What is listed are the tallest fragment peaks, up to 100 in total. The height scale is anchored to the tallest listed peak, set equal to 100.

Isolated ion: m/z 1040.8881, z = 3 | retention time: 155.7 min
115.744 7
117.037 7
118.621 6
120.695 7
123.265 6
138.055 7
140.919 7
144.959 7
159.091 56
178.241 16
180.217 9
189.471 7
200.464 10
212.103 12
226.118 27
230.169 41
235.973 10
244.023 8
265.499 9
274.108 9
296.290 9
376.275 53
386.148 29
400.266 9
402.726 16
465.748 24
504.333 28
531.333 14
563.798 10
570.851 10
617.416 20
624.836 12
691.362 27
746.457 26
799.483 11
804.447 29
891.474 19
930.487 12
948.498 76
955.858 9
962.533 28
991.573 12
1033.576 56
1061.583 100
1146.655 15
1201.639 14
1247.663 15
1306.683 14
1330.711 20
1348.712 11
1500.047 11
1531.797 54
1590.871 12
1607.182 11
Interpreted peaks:
- 159.091: W immonium
- 226.118: int PQ
- 230.169: cleaved tag
- 376.275: y1
- 386.148: int PQC[Carbamidomethyl]
- 504.333: y2
- 531.333: b3
- 617.416: y3
- 691.362: b4
- 746.457: y4
- 804.447: b5
- 891.474: b6
- 930.487: b7-H2O
- 948.498: b7
- 962.533: y6
- 1033.576: y7
- 1061.583: b8
- 1146.655: y8
- 1247.663: b9
- 1306.683: y9
- 1330.711: b10-H2O
- 1348.712: b10
- 1531.797: y11
Assignment: [TMT6plex]-SITC[Carbamidomethyl]ISGLWTQLPQC[Carbamidomethyl]IATDELQK[TMT6plex]
Certainty: almost certain
Other possibilities: none found
Modifications: a TMT 6/10/11-plex tag on the N-terminus, carbamidomethylation on C4, carbamidomethylation on C15 and a TMT 6/10/11-plex tag on K23; Formula: C131[13C]8H228N32[15N]2O42S2; Mass error: +0.8 ppm; Share of listed intensity explained: 71%; Protein's organism: Felis catus; Neutral mass: 3119.642 Da; Order not fixed by the main ion series: S1-T3, Q11-L12, P13-Q14, T18-D19

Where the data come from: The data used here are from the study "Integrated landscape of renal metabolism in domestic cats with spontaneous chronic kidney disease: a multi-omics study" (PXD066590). The sample comes from Felis catus. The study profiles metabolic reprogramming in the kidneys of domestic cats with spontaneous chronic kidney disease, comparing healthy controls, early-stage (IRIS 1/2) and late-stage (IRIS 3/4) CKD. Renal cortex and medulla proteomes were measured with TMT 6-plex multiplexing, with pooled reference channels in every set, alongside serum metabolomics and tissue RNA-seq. The proteins underwent trypsin digestion. Which instrument? Orbitrap Fusion Lumos.